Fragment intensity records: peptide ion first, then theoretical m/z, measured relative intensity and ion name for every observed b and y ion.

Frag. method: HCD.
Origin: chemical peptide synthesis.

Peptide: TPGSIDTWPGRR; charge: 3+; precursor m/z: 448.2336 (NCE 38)
175.119: 340 <y1>
199.108: 70 <b2>
243.151: 280 <y4++>
336.190: 70 <y5++>
386.714: 599 <y6++>
388.242: 30 <y3>
444.228: 130 <y7++>
485.294: 390 <y4>
500.770: 80 <y8++>
544.286: 210 <y9++>
571.272: 10 <b6>
572.797: 999 <y10++>
621.323: 120 <y11++>
671.374: 50 <y5>
772.421: 50 <y6>
887.448: 50 <y7>

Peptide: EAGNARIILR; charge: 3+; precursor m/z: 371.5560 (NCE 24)
175.119: 50 <y1>
288.203: 110 <y2>
335.740: 80 <y5++>
371.258: 470 <y6++>
401.287: 100 <y3>
428.280: 140 <y7++>
456.791: 999 <y8++>
492.309: 150 <y9++>
514.371: 50 <y4>

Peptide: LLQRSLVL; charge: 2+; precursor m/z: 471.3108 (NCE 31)
132.102: 559 <y1>
227.175: 120 <b2>
231.170: 170 <y2>
299.687: 90 <b5++>
511.335: 90 <b4>
587.388: 120 <y5>
598.367: 320 <b5>
711.451: 999 <b6>
715.446: 899 <y6>
810.520: 460 <b7>
828.530: 290 <y7>

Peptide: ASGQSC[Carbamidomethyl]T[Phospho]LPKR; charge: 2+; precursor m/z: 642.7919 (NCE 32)
159.076: 190 <b2>
175.119: 260 <y1>
344.156: 70 <b4>
400.267: 999 <y3>
431.188: 60 <b5>
471.217: 130 <y7++>
513.351: 310 <y4>
563.757: 320 <y9++>
607.273: 150 <y10++>
854.395: 110 <y6>
941.427: 350 <y7>
1126.507: 80 <y9>

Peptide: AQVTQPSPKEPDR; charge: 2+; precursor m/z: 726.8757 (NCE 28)
175.119: 90 <y1>
200.103: 360 <b2>
299.171: 210 <b3>
387.199: 190 <y3>
400.219: 110 <b4>
463.241: 50 <y8++>
516.241: 40 <y4>
527.270: 20 <y9++>
528.278: 100 <b5>
577.794: 160 <y10++>
627.328: 170 <y11++>
691.357: 40 <y12++>
712.362: 30 <b7>
741.389: 90 <y6>
828.421: 40 <y7>
925.474: 999 <y8>
1053.532: 80 <y9>
1066.553: 90 <b10>
1154.580: 210 <y10>
1253.648: 80 <y11>
1278.632: 50 <b12>

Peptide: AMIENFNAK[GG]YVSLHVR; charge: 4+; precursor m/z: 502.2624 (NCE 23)
175.119: 10 <y1>
203.085: 190 <b2>
306.185: 20 <y5++>
316.169: 20 <b3>
396.228: 20 <y9+++>
411.246: 30 <y3>
434.242: 20 <y10+++>
437.251: 40 <y7++>
483.265: 30 <y11+++>
521.279: 80 <y12+++>
524.330: 10 <y4>
564.294: 190 <y13+++>
593.838: 60 <y9++>
601.988: 999 <y14+++>
611.362: 80 <y5>
645.668: 100 <y15+++>
650.860: 80 <y10++>
706.323: 10 <b6>
710.431: 20 <y6>
724.394: 70 <y11++>
781.415: 260 <y12++>
845.937: 130 <y13++>
873.494: 30 <y7>

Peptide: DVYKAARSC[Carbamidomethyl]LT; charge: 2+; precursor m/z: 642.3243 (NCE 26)
120.066: 20 <y1>
215.103: 220 <b2>
233.150: 50 <y2>
378.166: 130 <b3>
393.180: 30 <y3>
402.722: 20 <b7++>
446.238: 10 <b8++>
453.745: 360 <y8++>
480.212: 20 <y4>
506.261: 40 <b4>
526.253: 250 <b9++>
535.277: 999 <y9++>
577.298: 130 <b5>
582.795: 919 <b10++>
584.811: 270 <y10++>
636.313: 120 <y5>
648.335: 70 <b6>
707.350: 400 <y6>
778.388: 929 <y7>
804.436: 80 <b7>
891.468: 20 <b8>
906.483: 390 <y8>
1051.499: 30 <b9>
1069.546: 170 <y9>
1164.583: 20 <b10>

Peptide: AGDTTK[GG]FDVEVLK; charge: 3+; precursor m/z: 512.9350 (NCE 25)
129.066: 310 <b2>
147.113: 180 <y1>
244.093: 210 <b3>
260.197: 160 <y2>
294.192: 60 <y5++>
344.667: 140 <b6++>
345.140: 130 <b4>
359.265: 150 <y3>
418.201: 40 <b7++>
425.239: 170 <y7++>
446.188: 90 <b5>
475.714: 150 <b8++>
488.308: 440 <y4>
525.249: 40 <b9++>
546.308: 430 <y8++>
587.376: 559 <y5>
596.832: 390 <y9++>
647.356: 310 <y10++>
688.326: 300 <b6>
702.403: 999 <y6>
704.870: 500 <y11++>
733.380: 769 <y12++>
835.394: 60 <b7>
849.472: 999 <y7>
950.421: 150 <b8>
1091.609: 60 <y8>
1178.532: 40 <b10>
1192.657: 30 <y9>

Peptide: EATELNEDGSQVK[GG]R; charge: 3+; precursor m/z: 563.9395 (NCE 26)
175.119: 160 <y1>
201.087: 140 <b2>
258.666: 30 <y3++>
302.135: 50 <b3>
322.696: 30 <y4++>
366.212: 70 <y5++>
394.722: 90 <y6++>
417.257: 250 <y2>
431.177: 30 <b4>
452.236: 110 <y7++>
516.325: 280 <y3>
516.757: 200 <y8++>
544.261: 20 <b5>
573.779: 919 <y9++>
630.321: 999 <y10++>
644.384: 180 <y4>
658.304: 20 <b6>
694.842: 410 <y11++>
731.416: 80 <y5>
745.366: 390 <y12++>
780.884: 60 <y13++>
787.347: 10 <b7>
788.437: 210 <y6>
903.464: 220 <y7>
1032.507: 70 <y8>
1146.550: 40 <y9>
1259.634: 10 <y10>

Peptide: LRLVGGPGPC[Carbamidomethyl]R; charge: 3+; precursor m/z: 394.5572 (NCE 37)
175.119: 240 <y1>
216.605: 110 <y3++>
270.192: 210 <b2>
293.642: 170 <y5++>
335.150: 160 <y2>
383.277: 90 <b3>
432.202: 509 <y3>
482.345: 40 <b4>
489.224: 999 <y4>
539.366: 100 <b5>
586.277: 140 <y5>
596.388: 729 <b6>
643.298: 20 <y6>
700.320: 40 <y7>
750.462: 20 <b8>

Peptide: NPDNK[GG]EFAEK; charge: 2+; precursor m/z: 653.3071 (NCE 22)
147.113: 70 <y1>
212.103: 60 <b2>
276.155: 40 <y2>
327.130: 40 <b3>
347.193: 70 <y3>
441.173: 20 <b4>
490.246: 10 <y7++>
494.261: 70 <y4>
547.759: 250 <y8++>
580.254: 10 <b9++>
596.286: 999 <y9++>
623.304: 80 <y5>
683.311: 30 <b5>
812.353: 40 <b6>
865.441: 50 <y6>
959.422: 50 <b7>
979.484: 120 <y7>
1030.459: 40 <b8>
1094.511: 80 <y8>
1159.501: 70 <b9>

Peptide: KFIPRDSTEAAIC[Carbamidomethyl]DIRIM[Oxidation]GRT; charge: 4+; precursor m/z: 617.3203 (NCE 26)
389.255: 62 <b3>
431.750: 999 <y7++>
569.279: 125 <y9++>
608.820: 187 <b11++>
625.821: 62 <y10++>
661.339: 125 <y11++>
665.362: 62 <b12++>
693.342: 500 <y18+++>
696.858: 62 <y12++>
731.038: 500 <y19+++>
780.060: 874 <y20+++>
802.891: 250 <b14++>

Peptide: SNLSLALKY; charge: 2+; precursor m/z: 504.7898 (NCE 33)
182.081: 280 <y1>
202.082: 999 <b2>
304.194: 10 <y5++>
310.176: 480 <y2>
315.166: 110 <b3>
402.198: 30 <b4>
423.260: 150 <y3>
494.297: 180 <y4>
586.320: 50 <b6>
607.381: 230 <y5>
694.413: 380 <y6>
807.497: 230 <y7>
827.499: 20 <b8>
921.540: 10 <y8>

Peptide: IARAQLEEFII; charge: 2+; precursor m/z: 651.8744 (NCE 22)
132.102: 120 <y1>
185.128: 160 <b2>
245.186: 480 <y2>
392.254: 80 <y3>
456.251: 220 <b8++>
521.297: 70 <y4>
529.785: 999 <b9++>
540.325: 70 <b5>
559.814: 40 <y9++>
586.327: 759 <b10++>
650.340: 60 <y5>
653.409: 80 <b6>
782.452: 120 <b7>
911.495: 250 <b8>
1058.563: 989 <b9>
1118.620: 170 <y9>
1171.647: 180 <b10>
1189.658: 50 <y10>